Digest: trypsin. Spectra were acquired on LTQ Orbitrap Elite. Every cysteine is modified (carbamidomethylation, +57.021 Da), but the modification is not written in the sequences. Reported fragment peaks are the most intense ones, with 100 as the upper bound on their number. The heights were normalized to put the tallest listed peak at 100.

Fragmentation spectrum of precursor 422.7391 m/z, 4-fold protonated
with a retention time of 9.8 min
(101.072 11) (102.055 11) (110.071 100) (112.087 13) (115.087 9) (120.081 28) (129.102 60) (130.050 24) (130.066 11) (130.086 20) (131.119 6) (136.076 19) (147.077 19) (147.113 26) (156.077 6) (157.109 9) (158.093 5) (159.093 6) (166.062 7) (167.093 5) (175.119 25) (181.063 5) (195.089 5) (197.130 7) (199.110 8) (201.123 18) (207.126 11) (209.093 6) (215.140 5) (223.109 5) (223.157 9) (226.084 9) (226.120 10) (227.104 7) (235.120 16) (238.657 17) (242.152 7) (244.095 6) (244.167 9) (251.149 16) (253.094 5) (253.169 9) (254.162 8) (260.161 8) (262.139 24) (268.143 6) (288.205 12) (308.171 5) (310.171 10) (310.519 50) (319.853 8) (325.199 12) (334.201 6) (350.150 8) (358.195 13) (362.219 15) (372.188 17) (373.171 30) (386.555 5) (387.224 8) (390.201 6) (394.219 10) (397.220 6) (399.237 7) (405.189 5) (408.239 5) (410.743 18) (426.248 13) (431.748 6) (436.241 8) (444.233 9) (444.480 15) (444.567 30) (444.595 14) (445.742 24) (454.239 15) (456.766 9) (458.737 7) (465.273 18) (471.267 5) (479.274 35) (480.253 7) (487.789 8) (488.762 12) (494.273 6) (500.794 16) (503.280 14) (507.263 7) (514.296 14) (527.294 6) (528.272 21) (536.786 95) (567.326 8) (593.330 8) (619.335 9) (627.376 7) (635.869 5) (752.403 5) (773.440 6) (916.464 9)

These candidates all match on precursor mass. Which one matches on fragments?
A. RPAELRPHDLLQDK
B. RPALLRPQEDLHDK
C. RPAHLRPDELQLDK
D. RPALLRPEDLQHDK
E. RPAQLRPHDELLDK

A. Matched fragment ions of the b and y series: 15 for A, 4 for B, 8 for C, 4 for D and 4 for E.

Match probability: 99%
Peak labels:
immonium Q 101.07
immonium E 102.06
immonium H 110.07
immonium R-17 112.09
y1-18 129.10
y1-17 130.09
y1 147.11
b2 254.16
y2 262.14
b3-17 308.17
b8^3+ 319.85
b3 325.20
b9^3+ 358.20
b6^2+ 362.22
y3-18 372.19
y3-17 373.17
y3 390.20
int. ELR 399.24
b7^2+ 410.74
a4 426.25
b4 454.24
b8^2+ 479.27
y4 503.28
b9-17^2+ 528.27
b9^2+ 536.79
b5 567.33
b10^2+ 593.33